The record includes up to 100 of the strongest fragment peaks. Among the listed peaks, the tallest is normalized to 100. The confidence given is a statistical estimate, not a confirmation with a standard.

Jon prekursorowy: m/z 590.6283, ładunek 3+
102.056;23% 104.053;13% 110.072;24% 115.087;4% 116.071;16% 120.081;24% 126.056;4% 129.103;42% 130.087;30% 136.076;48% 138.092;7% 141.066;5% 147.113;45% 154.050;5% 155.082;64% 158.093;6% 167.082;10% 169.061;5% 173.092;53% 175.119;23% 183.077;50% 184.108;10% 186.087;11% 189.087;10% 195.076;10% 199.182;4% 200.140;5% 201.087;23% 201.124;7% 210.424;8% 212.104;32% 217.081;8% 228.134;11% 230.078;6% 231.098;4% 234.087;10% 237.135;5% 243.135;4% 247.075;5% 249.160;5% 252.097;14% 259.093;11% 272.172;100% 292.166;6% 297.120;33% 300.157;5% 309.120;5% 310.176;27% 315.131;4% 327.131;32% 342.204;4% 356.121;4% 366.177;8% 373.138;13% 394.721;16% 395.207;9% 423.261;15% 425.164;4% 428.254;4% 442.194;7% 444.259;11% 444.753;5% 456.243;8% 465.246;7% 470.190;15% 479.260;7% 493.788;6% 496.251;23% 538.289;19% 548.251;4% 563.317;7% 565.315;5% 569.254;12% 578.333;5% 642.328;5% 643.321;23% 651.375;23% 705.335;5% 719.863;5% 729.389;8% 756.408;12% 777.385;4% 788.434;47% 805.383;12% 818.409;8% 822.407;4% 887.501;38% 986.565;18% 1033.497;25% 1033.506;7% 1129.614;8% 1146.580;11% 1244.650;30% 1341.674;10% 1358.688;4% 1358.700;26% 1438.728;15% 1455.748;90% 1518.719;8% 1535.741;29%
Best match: EANPNDE[Methyl]VVHIDLYK
Confidence in the match: fairly confident
Other possibilities: none in contention
Molecular formula: C78H120N20O27
Theoretical neutral mass: 1768.8632 Da
Error: -0.1 ppm
Bonds covered: 13 of 14
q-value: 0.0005
Organism: Bacillus subtilis
Neutral mass: 1768.863 Da
Order taken from the database: E1-A2
Explained peaks: 1455.75 [y12], 173.09 [a2], 183.08 [b2-H2O], 136.08 [Imm-Y], 788.43 [y6], 147.11 [y1], 129.10 [y1-H2O], 887.50 [y7], 297.12 [b3-H2O], 212.10 [NP internal], 327.13 [PND internal], 1244.65 [y10], 130.09 [y1-NH3], 310.18 [y2], 1358.70 [y11], 110.07 [Imm-H], 201.09 [b2], 102.06 [a1], 651.38 [y5], 538.29 [y4], 986.57 [y8], 394.72 [y6²⁺], 423.26 [y3], 470.19 [PNDE[Methyl] internal], 1438.73 [y12-NH3], 373.14 [NDE[Methyl] internal], 569.25 [PNDE[Methyl]V internal], 259.09 [DE[Methyl] internal], 444.26 [y7²⁺], 186.09 [AN internal], 1341.67 [y11-NH3], 184.11 [NP-CO internal], 1129.61 [y9], 366.18 [HID internal], 479.26 [E[Methyl]VVH internal], 465.25 [VHID internal], 230.08 [ND internal], 292.17 [y2-H2O], 158.09 [AN-CO internal], 493.79 [y8²⁺], 237.14 [VH internal], 565.32 [y9²⁺], 719.86 [y12-NH3²⁺], 342.20 [E[Methyl]VV internal], 231.10 [DE[Methyl]-CO internal], 243.14 [E[Methyl]V internal], 315.13 [b3]

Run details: The biological material was derived from Bacillus subtilis subsp. subtilis str. 168. The sample: strain: 168. Protease for the digest: trypsin. Tandem mass spectra were obtained on Q Exactive.